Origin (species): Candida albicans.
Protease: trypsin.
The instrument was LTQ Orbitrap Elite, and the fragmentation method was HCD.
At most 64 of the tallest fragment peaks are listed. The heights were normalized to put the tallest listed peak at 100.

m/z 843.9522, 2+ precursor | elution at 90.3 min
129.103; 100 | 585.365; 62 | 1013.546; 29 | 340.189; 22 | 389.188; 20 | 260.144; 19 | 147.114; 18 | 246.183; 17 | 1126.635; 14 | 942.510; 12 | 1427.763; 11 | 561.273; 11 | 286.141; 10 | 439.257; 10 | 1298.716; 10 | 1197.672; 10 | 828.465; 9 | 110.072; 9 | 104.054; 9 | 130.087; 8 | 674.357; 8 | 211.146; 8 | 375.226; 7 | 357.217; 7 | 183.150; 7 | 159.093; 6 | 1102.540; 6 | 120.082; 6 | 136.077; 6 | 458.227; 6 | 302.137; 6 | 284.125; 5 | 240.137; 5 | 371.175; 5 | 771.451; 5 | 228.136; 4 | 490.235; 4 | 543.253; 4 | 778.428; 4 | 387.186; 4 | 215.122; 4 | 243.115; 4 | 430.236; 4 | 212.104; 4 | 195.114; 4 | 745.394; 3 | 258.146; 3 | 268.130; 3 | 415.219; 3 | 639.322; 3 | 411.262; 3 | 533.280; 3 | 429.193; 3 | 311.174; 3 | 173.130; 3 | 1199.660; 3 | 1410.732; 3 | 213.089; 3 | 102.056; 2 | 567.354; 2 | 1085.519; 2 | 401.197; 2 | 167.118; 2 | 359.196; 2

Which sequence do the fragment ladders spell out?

The uncharged mass of the precursor at m/z 843.9522 (2+) is 1685.890 Da.

We read the y series from the C-terminus, starting from water plus a proton (19.018):
y1 147.114: +128.096 = K
y2 246.183: +99.069 = V
y3 375.226: +129.043 = E
y5 585.365: +210.139 = a gap consistent with L/I + P
y6 771.451: +186.086 = W
y7 828.465: +57.014 = G
y8 942.510: +114.045 = N
y9 1013.546: +71.036 = A
y10 1126.635: +113.089 = L/I
y11 1197.672: +71.037 = A
y12 1298.716: +101.044 = T
y13 1427.763: +129.047 = E
Interval from the last y ion to the full peptide (MH+): 259.13 = a gap consistent with K + M

Reading from the N-terminal end, the b series starts at a proton (1.007):
b2 260.144: +259.137 = a gap consistent with K + M
b3 389.188: +129.044 = E
b4 490.235: +101.047 = T
b5 561.273: +71.038 = A
b6 674.357: +113.084 = L/I
b7 745.394: +71.037 = A
b? 1102.540: +357.146 = residues left unassigned

That gives [gap 259.137]ETALANGW[gap 210.139]EVK; these steps do not settle the rest. L = Leu or Ile.

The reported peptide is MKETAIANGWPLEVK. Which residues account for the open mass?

259.137 Da is MK, whose residues add up to 259.135.
210.139 Da is PL, whose residues add up to 210.137.
The peptide's calculated mass is 1685.881 Da.

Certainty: 99%
What each peak is: 102.06 -> imm(E) | 104.05 -> imm(M) | 129.10 -> y1-H2O+ | 130.09 -> y1-NH3+ | 147.11 -> y1+ | 159.09 -> imm(W) | 183.15 -> int. PL-CO | 211.15 -> int. PL | 240.14 -> int. KE-H2O | 243.12 -> b2-NH3+ | 246.18 -> y2+ | 258.15 -> int. KE | 260.14 -> b2+ | 284.13 -> int. ETA-H2O | 302.14 -> int. ETA | 340.19 -> int. PLE | 357.22 -> y3-H2O+ | 359.20 -> int. KET | 371.18 -> b3-H2O+ | 375.23 -> y3+ | 389.19 -> b3+ | 415.22 -> int. ETAI | 429.19 -> int. ANGW | 439.26 -> int. PLEV | 490.24 -> b4+ | 533.28 -> a5+ | 561.27 -> b5+ | 567.35 -> y5-H2O+ | 585.37 -> y5+ | 674.36 -> b6+ | 745.39 -> b7+ | 771.45 -> y6+ | 778.43 -> y14++ | 828.47 -> y7+ | 942.51 -> y8+ | 1013.55 -> y9+ | 1085.52 -> b10-NH3+ | 1102.54 -> b10+ | 1126.64 -> y10+ | 1197.67 -> y11+ | 1298.72 -> y12+ | 1410.73 -> y13-NH3+ | 1427.76 -> y13+